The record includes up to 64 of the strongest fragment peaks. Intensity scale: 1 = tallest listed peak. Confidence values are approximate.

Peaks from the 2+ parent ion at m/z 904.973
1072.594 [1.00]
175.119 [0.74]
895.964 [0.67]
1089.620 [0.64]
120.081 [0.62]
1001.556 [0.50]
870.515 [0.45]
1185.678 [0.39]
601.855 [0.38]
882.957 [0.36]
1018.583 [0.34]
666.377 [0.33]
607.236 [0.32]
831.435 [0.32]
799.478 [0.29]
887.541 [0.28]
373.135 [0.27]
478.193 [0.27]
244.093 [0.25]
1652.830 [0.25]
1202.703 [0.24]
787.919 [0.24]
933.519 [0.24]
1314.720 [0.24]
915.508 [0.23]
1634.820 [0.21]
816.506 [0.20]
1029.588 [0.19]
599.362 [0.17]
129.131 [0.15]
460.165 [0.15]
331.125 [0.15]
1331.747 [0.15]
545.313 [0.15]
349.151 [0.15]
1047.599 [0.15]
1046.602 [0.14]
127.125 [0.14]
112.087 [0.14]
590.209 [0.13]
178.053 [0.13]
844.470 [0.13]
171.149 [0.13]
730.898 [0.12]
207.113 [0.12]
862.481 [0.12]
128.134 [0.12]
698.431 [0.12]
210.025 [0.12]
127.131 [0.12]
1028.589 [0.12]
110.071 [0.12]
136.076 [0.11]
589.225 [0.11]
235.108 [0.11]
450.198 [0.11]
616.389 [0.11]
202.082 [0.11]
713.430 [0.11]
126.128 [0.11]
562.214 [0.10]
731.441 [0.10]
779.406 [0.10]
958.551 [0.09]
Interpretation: FSNEEIAMATVTALRR (prob. 99%)
Elemental formula: C77H129N23O25S; Calculated mass: 1807.9251 Da; Explained intensity: 76%; Bond coverage: 11 of 15; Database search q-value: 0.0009
Peak assignments:
1072.594 [1.00] = y10-NH3+
175.119 [0.74] = y1+
895.964 [0.67] = precursor-H2O++
1089.620 [0.64] = y10+
120.081 [0.62] = Imm-F
1001.556 [0.50] = y9-NH3+
870.515 [0.45] = y8-NH3+
1185.678 [0.39] = y11-NH3+
601.855 [0.38] = y11++
882.957 [0.36] = none
1018.583 [0.34] = y9+
666.377 [0.33] = y12++
607.236 [0.32] = b5+
831.435 [0.32] = y15++
799.478 [0.29] = y7-NH3+
887.541 [0.28] = y8+
373.135 [0.27] = int(NEE)
478.193 [0.27] = b4+
244.093 [0.25] = int(NE)
1652.830 [0.25] = none
1202.703 [0.24] = y11+
787.919 [0.24] = y14++
933.519 [0.24] = none
1314.720 [0.24] = y12-NH3+
915.508 [0.23] = none
1634.820 [0.21] = b15+
816.506 [0.20] = y7+
1029.588 [0.19] = none
599.362 [0.17] = y5-NH3+
129.131 [0.15] = none
460.165 [0.15] = int(SNEE)
331.125 [0.15] = int(SNE)
1331.747 [0.15] = y12+
545.313 [0.15] = y10++
349.151 [0.15] = b3+
1047.599 [0.15] = none
1046.602 [0.14] = none
127.125 [0.14] = none
112.087 [0.14] = Imm-R-NH3
590.209 [0.13] = b5-NH3+
178.053 [0.13] = none
844.470 [0.13] = none
171.149 [0.13] = none
730.898 [0.12] = y13++
207.113 [0.12] = a2+
862.481 [0.12] = none
128.134 [0.12] = none
698.431 [0.12] = y6-NH3+
210.025 [0.12] = none
127.131 [0.12] = none
1028.589 [0.12] = none
110.071 [0.12] = none
136.076 [0.11] = none
589.225 [0.11] = b5-H2O+
235.108 [0.11] = b2+
450.198 [0.11] = a4+
616.389 [0.11] = y5+
202.082 [0.11] = int(SN)
713.430 [0.11] = none
126.128 [0.11] = none
562.214 [0.10] = none
731.441 [0.10] = none
779.406 [0.10] = y14-NH3++
958.551 [0.09] = none

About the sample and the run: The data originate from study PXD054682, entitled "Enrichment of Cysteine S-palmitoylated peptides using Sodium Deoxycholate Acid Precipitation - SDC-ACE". Organisms in this study: Acyrthosiphon pisum and Mus musculus. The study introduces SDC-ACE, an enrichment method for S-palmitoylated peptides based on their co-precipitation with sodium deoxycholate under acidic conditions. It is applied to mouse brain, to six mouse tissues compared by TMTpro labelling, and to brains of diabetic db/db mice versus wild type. Experimental condition: material: tissue membrane protein fraction (pooled TMT mix of six tissues); tmt channels: kidney, heart, brain, liver, brown adipose tissue, white adipose tissue (2 replicates each), tissue mixture; extract: SDC-ACE enriched de-palmitoylated peptides; method: TMTpro labelling, high pH RP fractionation, Orbitrap Exploris 480, HCD; fraction: high pH fraction 01. Peptides were generated by digestion with trypsin. Acquired with HCD fragmentation.